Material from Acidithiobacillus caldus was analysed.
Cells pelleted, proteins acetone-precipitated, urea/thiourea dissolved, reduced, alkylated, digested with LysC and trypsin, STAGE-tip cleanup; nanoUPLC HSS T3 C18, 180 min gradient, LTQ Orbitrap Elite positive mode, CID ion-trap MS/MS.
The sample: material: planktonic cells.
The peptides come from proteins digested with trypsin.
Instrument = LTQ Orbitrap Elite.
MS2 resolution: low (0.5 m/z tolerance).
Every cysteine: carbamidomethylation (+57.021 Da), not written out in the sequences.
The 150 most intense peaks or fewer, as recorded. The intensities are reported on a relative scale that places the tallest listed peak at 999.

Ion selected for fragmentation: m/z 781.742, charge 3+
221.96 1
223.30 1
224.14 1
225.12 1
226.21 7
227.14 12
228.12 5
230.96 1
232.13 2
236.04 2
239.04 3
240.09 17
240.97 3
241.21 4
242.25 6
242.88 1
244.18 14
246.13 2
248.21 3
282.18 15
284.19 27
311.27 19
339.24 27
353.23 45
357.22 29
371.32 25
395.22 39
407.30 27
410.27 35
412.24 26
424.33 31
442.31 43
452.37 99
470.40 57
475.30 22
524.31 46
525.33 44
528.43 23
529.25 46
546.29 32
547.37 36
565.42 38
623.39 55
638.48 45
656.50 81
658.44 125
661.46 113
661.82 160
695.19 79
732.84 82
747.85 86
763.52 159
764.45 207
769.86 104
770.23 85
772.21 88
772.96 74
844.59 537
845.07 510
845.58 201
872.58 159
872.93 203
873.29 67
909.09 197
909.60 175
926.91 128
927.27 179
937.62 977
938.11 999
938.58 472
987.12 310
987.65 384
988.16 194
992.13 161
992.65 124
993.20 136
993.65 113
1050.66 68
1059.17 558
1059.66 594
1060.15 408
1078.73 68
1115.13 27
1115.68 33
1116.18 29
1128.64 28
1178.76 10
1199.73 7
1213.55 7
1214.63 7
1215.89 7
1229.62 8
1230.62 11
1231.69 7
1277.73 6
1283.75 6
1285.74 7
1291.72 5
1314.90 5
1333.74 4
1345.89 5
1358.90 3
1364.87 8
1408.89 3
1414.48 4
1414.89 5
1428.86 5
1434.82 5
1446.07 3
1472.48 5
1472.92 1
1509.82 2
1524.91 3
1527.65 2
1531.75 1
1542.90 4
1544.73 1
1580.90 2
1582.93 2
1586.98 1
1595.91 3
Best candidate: LLGSVGEPLNPEAWVWYREK
Conf.: 90%
Molecular formula: C110H163N27O30 | Share of listed intensity explained: 34% | Bonds covered: 8 of 19 | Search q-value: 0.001 | Protein match: Acetyl-coenzyme A synthetase (acsA, A0A1E7YT94) | Residues: 389-408 | Species: Acidithiobacillus caldus | Neutral mass: 2342.204 Da | Order not shown by the fragments: P8-W14, V15-K20
Fragment assignments: 844.59 is y13++, 909.09 is y14++, 937.62 is y15++, 987.12 is y16++, 658.44 is y16+++, 1059.17 is y18++, 1115.68 is y19++, 284.19 is b3, 371.32 is b4, 470.40 is b5, 656.50 is b7, 732.84 is b14++, 763.52 is y5-H2O, 764.45 is y5-NH3, 353.23 is b4-H2O, 452.37 is b5-H2O, 638.48 is b7-H2O, 442.31 is a5